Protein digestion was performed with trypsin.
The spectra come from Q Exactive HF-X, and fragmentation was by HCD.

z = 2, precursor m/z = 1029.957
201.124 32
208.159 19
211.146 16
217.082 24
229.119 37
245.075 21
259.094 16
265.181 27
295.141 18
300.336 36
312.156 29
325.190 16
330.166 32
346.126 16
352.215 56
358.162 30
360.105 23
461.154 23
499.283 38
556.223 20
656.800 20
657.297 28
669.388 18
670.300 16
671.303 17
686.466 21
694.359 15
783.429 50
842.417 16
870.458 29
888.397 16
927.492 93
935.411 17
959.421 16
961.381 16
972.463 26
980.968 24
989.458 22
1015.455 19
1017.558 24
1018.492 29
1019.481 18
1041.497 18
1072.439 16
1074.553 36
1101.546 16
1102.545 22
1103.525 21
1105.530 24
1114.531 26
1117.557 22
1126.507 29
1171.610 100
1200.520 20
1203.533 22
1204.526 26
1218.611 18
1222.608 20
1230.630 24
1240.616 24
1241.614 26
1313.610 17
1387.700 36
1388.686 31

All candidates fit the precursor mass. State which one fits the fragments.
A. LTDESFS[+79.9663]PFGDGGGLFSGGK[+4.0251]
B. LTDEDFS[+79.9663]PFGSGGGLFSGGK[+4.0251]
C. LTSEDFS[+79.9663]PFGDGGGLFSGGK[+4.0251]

B, namely LTDEDFS[+79.9663]PFGSGGGLFSGGK[+4.0251].

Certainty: very high
Fragment ions: 208.16 y2 | 265.18 y3 | 312.16 b3-H2O | 330.17 b3 | 346.13 internal TDE | 352.22 y4 | 360.11 internal DED | 461.15 internal TDED | 499.28 y5 | 556.22 b5-H2O | 669.39 y7 | 694.36 y15-H3PO4²⁺ | 783.43 y9 | 870.46 y10 | 927.49 y11 | 980.97 prec-H3PO4²⁺ | 1074.55 y12 | 1171.61 y13 | 1240.62 y14-H3PO4 | 1241.61 y14-H3PO4 M+1 | 1387.70 y15-H3PO4